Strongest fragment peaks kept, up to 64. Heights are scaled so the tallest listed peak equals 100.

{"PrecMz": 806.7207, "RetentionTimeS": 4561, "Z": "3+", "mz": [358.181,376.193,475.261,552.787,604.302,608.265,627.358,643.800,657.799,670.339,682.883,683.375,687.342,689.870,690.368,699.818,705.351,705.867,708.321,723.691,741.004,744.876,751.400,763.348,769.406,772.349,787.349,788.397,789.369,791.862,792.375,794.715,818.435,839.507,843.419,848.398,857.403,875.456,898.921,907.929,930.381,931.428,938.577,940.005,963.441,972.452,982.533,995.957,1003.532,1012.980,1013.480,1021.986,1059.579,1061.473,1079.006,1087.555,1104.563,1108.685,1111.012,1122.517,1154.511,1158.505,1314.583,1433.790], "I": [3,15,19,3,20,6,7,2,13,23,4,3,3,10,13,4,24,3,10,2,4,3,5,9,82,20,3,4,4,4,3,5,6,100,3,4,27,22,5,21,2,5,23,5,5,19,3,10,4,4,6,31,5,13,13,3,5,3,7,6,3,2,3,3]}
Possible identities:
  GETGHYDAVVEGVTQGLTEVNSR (99%)
Molecular formula: C101H160N30O39
Theoretical neutral mass: 2417.1459 Da
Cleavages seen: 13 of 22
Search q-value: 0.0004
Observed mass: 2417.140 Da
Order taken from the database: G1-V9, V10-E11
What each peak is:
mz,ion
358.181,y3-H2O+
376.193,y3+
475.261,y4+
552.787,y10++
604.302,y5+
608.265,b12++
657.799,b13++
687.342,y6-H2O+
705.351,y6+
708.321,b14++
744.876,y14++
763.348,b15-H2O++
772.349,b15++
791.862,b16-H2O++
818.435,y7+
848.398,b17-H2O++
857.403,b17++
875.456,y8+
898.921,b18-H2O++
907.929,b18++
930.381,b9+
963.441,b19-H2O++
972.452,b19++
1012.980,b20-H2O++
1013.480,b20-NH3++
1021.986,b20++
1079.006,b21++
1104.563,y10+
1122.517,b22++
1158.505,b11+
1314.583,b13+

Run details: Protease used: trypsin. Note that the data were acquired on LTQ Orbitrap Velos with CID fragmentation.